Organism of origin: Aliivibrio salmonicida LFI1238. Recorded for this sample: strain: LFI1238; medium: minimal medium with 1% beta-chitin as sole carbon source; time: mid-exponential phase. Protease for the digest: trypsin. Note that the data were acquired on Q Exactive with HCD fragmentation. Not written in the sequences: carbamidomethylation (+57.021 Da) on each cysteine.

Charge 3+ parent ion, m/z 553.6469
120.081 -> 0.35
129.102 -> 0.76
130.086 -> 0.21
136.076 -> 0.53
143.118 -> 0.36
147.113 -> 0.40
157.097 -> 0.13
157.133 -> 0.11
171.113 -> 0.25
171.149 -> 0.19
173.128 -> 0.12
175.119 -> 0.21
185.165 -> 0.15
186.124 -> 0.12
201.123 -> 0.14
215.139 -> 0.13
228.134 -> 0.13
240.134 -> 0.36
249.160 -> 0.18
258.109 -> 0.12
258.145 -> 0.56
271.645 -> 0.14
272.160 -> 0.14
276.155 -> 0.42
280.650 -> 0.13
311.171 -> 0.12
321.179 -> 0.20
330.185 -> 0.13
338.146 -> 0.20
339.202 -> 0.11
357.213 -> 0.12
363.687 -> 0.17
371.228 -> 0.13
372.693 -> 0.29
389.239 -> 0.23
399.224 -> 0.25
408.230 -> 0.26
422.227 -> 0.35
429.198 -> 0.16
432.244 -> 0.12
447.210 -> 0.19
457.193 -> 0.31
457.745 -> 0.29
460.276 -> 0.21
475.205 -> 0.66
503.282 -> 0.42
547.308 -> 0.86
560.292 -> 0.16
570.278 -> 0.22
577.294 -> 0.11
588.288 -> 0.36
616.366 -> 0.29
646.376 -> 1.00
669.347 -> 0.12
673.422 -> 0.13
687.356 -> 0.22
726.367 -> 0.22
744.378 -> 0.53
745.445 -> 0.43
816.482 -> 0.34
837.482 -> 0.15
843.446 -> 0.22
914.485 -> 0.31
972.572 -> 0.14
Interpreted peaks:
  147.113 y1 +K
  276.155 y2 +E
  389.239 y3 +I
  460.276 y4 +A
  547.308 y5 +S
  646.376 y6 +V
  745.445 y7 +V
  816.482 y8 +A
  972.572 y10 +GV
  338.146 b3 +EAH
  475.205 b4 +H
  588.288 b5 +I
  687.356 b6 +V
  744.378 b7 +G
  372.693 b7^2
  843.446 b8 +V
  422.227 b8^2
  914.485 b9 +A
  457.745 b9^2
  129.102 y1-H2O
  130.086 y1-NH3
  258.145 y2-H2O
  371.228 y3-H2O
  457.193 b4-H2O
  570.278 b5-H2O
  669.347 b6-H2O
  726.367 b7-H2O
  363.687 b7-H2O^2
  447.210 a4
  560.292 a5
  143.118 int VA-CO
  157.097 int VG
  171.113 int VA
  228.134 int GVA
  272.160 int SAI
  357.213 int AVVS
First choice: EAHHIVGVAVVSAIEK
Probability: 99%
Modifications: none | Formula: C74H123N21O22 | Calculated monoisotopic mass: 1657.9152 Da | Share of listed intensity explained: 68% | Bond coverage: 13 of 15 | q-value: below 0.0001 | Protein match: Argininosuccinate lyase (argHA, B6EM31) | Organism: Aliivibrio salmonicida